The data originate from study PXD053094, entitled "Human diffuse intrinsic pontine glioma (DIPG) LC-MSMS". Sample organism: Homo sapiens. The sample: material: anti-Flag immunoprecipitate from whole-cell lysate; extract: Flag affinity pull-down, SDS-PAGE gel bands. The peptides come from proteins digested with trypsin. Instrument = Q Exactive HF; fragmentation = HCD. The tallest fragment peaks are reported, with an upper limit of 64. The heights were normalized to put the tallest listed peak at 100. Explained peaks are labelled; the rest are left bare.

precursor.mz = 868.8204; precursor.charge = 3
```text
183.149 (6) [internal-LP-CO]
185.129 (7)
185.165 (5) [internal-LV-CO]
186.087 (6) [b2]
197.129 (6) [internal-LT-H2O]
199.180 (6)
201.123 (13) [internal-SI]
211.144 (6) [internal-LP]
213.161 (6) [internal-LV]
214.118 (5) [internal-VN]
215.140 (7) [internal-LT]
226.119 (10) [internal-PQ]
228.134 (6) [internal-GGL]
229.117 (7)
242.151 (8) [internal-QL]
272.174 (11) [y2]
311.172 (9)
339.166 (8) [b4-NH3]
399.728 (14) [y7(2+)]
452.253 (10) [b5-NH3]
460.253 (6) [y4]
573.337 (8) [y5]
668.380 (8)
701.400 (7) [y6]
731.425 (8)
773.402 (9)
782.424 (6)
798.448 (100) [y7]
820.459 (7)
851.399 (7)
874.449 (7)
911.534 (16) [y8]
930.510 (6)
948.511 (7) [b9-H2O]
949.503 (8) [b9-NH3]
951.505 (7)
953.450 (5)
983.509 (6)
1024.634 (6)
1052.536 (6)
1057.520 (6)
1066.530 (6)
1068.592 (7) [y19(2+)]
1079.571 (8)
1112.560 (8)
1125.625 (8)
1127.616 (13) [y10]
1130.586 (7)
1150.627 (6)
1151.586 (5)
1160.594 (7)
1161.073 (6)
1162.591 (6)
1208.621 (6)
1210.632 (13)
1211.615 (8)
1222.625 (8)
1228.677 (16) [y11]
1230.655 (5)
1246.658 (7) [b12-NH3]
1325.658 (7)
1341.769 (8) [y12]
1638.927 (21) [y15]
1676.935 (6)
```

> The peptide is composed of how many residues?
It has 24 residues.

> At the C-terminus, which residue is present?
Arginine, i.e. R.

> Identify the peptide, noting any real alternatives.
QGGLLVNFHPSILTCLLPQLTSPR
Certainty: secure

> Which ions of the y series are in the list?
y2, y4, y5, y6, y7, y8, y10, y11, y12, y15 and y19.

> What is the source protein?
Cullin-associated NEDD8-dissociated protein 1 (CAND1, Q86VP6), residues 165 to 188.

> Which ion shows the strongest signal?
The peak at m/z 798.448 is assigned to y7, which represents the last 7 residues (PQLTSPR), charge 1+.